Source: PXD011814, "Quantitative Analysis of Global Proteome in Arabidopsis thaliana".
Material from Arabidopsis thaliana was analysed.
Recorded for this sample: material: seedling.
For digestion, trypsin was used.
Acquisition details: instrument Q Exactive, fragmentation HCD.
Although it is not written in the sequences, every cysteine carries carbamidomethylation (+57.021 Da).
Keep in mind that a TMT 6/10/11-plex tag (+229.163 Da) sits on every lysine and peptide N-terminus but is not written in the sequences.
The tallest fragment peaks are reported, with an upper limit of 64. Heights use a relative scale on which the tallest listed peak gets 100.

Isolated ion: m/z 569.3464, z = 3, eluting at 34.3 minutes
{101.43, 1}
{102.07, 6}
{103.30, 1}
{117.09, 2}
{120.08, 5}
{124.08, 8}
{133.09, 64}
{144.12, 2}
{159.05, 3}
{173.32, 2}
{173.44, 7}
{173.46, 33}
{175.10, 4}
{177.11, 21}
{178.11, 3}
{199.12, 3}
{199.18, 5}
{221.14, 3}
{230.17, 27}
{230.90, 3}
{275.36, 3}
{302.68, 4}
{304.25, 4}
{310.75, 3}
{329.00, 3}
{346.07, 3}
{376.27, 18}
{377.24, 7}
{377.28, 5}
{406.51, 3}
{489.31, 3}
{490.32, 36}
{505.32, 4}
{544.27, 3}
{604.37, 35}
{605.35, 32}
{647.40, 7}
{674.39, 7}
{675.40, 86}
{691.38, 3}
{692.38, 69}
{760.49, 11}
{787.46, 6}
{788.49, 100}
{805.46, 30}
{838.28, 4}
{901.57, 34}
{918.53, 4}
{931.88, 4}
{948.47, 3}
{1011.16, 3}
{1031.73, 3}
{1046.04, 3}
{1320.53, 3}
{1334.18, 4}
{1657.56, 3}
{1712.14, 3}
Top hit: FLNALILSDNK
P(correct): 99%
Modifications: only the fixed ones
Formula: C73[13C]8H134N16[15N]2O21
Mass error: -0.4 ppm
Share of listed intensity explained: 67%
Backbone bonds with an ion: 9 of 10
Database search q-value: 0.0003
Order not fixed by the main ion series: D9-N10
Peak assignments: 376.27 = y1 +K | 605.35 = y3 +DN | 692.38 = y4 +S | 805.46 = y5 +L | 918.53 = y6 +I | 377.24 = b1 +F | 490.32 = b2 +L | 604.37 = b3 +N | 675.40 = b4 +A | 788.49 = b5 +L | 901.57 = b6 +I | 787.46 = y5-H2O | 647.40 = a4 | 760.49 = a5 | 120.08 = imm F | 230.17 = cleaved tag